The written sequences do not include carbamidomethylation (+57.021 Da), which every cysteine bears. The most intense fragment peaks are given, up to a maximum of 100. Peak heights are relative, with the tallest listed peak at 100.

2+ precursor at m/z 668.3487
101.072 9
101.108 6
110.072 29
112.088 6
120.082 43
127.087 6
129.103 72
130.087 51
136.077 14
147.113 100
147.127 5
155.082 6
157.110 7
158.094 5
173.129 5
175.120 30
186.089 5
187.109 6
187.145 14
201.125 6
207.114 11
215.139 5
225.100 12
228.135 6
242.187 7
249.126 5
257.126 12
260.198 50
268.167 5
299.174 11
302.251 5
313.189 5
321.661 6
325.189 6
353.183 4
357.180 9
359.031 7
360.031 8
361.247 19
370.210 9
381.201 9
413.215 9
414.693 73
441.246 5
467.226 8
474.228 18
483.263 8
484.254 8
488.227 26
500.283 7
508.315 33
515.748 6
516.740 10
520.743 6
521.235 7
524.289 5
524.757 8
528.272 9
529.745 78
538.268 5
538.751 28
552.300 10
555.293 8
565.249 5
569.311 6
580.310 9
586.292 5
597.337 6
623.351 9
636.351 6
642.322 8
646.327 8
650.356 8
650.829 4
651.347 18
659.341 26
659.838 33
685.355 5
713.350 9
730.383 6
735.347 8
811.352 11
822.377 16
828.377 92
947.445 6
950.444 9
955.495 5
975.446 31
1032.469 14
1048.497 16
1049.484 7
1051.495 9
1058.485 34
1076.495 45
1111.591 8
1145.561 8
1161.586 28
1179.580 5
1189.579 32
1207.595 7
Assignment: RSHFNADFTLK
Confidence in the match: 99%
Alternative assignments: none found
Modified residues: none
Chemical formula: C60H90N18O17
Calculated monoisotopic mass: 1334.6731 Da
Cleavages seen: 9 of 10
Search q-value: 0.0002
Species: Equus caballus
Order taken from the database: S2-H3
Peaks accounted for:
147.113,y1
828.377,b7
529.745,b9-H2O^2+
414.693,b7^2+
129.103,y1-H2O
130.087,y1-NH3
260.198,y2
1076.495,b9
120.082,imm. F
1058.485,b9-H2O
659.838,parent-NH3^2+
508.315,y4
1189.579,b10
975.446,b8
110.072,imm. H
538.751,b9^2+
1161.586,a10
659.341,parent-H2O^2+
488.227,b8^2+
361.247,y3
1048.497,a9
187.145,internal TL-CO
225.100,internal SH
811.352,b7-NH3
357.180,b6^2+
713.350,b6
528.272,b4
381.201,b3
242.187,y2-H2O
321.661,b5^2+
101.108,imm. K
112.088,imm. R-NH3
947.445,a8
1179.580,y10
586.292,b10-H2O^2+
215.139,internal TL
685.355,a6
538.268,y9-NH3^2+
249.126,internal FT
158.094,internal NA-CO
955.495,y8
186.089,internal NA

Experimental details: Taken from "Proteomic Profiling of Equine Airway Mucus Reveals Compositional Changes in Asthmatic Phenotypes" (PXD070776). Taxonomy: Equus caballus. The sample: material: airway mucus from bronchoalveolar lavage fluid; extract: Alcian Blue precipitated mucus pellet, FASP tryptic digest. The enzyme used for digestion was trypsin. How were the spectra acquired? On Q Exactive HF, using HCD.